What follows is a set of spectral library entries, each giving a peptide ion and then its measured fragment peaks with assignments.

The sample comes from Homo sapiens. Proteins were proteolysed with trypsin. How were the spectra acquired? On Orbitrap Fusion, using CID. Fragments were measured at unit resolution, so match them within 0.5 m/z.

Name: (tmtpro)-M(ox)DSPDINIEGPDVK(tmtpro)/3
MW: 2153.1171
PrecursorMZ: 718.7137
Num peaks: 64
381.88 316 y4^2+
410.34 308 y5^2+
450.54 95
451.40 999 y1
452.34 156
459.35 109
474.75 178 y6^2+
475.39 56
490.18 91
504.39 43
507.38 150
508.25 52
522.41 44 y7-H2O^2+
531.44 74 y7^2+
547.42 134 b7^2+
550.43 102 y2
566.51 44
588.34 88 y8^2+
595.06 43 b8-H2O^2+
604.01 723 b8^2+
654.36 90 b3
659.65 96
665.23 111
668.56 382 b9^2+
669.95 74
688.49 62
691.59 96
696.81 251 b10^2+
697.50 128
700.45 141
701.28 47
702.17 49
703.84 57
706.80 72
709.89 89
762.48 249 y4
763.44 88 y4 13C
794.46 43
802.71 68
803.39 46
819.56 340 y5
820.54 106 y5 13C
838.63 95
844.04 54
852.39 668 b13^2+ or y13^2+
852.99 615
858.48 65
866.37 47 b5
870.57 49
930.56 43 y6-H2O
940.00 58
948.58 222 y6
949.59 89 y6 13C
977.54 46
978.50 59
979.46 196 b6
980.47 80 b6 13C
1093.52 100 b7
1206.64 161 b8
1207.61 72 b8 13C
1335.67 181 b9
1336.67 102 b9 13C
1392.69 139 b10
1393.68 70 b10 13C
Confidence: probable, 95%